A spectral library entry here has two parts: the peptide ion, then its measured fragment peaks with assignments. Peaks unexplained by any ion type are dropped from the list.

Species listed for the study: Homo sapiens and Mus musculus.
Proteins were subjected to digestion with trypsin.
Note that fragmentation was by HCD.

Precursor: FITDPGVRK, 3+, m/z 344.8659
112.087 11 imm(R-NH3)
120.081 100 imm(F)
129.102 40 y1-H2O
130.086 15 y1-NH3
147.113 34 y1
233.165 37 a2
261.159 9 b2
278.681 64 y5^2
556.356 41 y5
Conf.: 0.95